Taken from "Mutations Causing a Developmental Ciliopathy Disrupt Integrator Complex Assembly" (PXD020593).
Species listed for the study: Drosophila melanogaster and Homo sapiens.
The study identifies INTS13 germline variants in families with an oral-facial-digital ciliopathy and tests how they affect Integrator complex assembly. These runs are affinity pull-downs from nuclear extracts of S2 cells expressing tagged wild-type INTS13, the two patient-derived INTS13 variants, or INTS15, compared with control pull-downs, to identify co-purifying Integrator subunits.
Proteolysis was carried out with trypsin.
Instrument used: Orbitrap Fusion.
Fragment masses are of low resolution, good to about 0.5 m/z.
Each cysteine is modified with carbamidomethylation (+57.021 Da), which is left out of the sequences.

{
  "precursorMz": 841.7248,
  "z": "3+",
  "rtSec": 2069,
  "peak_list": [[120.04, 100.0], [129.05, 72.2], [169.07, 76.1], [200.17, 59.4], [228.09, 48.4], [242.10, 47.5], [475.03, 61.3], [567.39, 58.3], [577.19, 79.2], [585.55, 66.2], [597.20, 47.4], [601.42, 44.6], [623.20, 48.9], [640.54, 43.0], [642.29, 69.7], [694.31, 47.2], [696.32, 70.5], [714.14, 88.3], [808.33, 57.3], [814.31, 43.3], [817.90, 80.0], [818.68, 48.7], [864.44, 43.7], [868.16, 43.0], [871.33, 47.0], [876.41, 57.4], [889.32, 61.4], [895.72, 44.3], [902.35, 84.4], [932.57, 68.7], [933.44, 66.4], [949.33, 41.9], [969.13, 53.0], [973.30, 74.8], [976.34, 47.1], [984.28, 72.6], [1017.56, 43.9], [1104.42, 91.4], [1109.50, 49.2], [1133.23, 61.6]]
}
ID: APFDDIETIIQFCASTHWSER (0.99)
Mods: only the fixed ones | Molecular formula: C112H163N29O36S | Calculated monoisotopic mass: 2522.1536 Da | Share of listed intensity explained: 36% | Backbone bonds with an ion: 9 of 20 | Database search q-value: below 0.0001 | Source protein: CLIP-associating protein (chb, Q9NBD7) | Position in protein: 835-855 | Precursor neutral mass: 2522.153 Da | Residues the ladder does not order: A1-P2, D4-E7, I9-Q11, F12-C13, S15-T16, W18-R21
Ions assigned: imm. F at 120.04 | y(18)²⁺ at 1104.42 | y(5) at 714.14 | y(7) at 902.35 | y(13)²⁺ at 817.90 | y(4) at 577.19 | b(2) at 169.07 | y(8) at 973.30 | b(8) at 889.32 | b(8)-H2O at 871.33 | y(14)²⁺ at 868.16 | y(10)²⁺ at 640.54